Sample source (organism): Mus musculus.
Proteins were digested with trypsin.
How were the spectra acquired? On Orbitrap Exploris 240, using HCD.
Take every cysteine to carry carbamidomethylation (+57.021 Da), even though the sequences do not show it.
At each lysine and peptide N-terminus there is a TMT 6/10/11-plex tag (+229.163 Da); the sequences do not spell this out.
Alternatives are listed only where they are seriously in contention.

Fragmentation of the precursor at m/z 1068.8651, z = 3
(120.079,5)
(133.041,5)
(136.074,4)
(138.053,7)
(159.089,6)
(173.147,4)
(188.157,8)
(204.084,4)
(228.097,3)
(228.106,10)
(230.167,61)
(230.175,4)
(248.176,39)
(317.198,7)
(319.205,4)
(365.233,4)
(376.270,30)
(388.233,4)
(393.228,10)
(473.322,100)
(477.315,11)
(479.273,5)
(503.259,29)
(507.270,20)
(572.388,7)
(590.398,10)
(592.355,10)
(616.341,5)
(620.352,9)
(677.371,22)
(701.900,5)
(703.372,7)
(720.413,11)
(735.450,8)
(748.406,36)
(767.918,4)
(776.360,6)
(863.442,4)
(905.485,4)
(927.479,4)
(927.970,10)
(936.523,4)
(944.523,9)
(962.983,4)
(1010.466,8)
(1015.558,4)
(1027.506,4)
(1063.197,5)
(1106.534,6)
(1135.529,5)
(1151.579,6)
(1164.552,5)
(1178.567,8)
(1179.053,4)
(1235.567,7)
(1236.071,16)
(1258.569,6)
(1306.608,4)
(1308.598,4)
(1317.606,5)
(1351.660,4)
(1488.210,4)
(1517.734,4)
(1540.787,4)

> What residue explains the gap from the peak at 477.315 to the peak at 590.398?
The spacing of 113.083 matches leucine or isoleucine (L/I), whose residue mass is 113.084.

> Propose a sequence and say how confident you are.
SADLSFCQQERLPMTFQSCVITK 99%

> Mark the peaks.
{"120.08": "immonium F", "133.04": "immonium C(cam)", "230.17": "cleaved tag", "317.20": "b1", "376.27": "y1", "388.23": "b2", "477.32": "y2", "503.26": "b3", "572.39": "y3-H2O", "590.40": "y3", "616.34": "b4", "703.37": "b5", "776.36": "b11++", "905.49": "y13++", "936.52": "y6", "1010.47": "b7", "1063.20": "precursor-NH3+++", "1258.57": "b19++", "1351.66": "y20++", "1540.79": "y11"}

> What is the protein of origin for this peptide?
Thrombospondin type-1 domain-containing protein 7A (Thsd7a, Q69ZU6), residues 326 to 348.

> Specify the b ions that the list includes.
b1, b2, b3, b4, b5, b7, b11 and b19.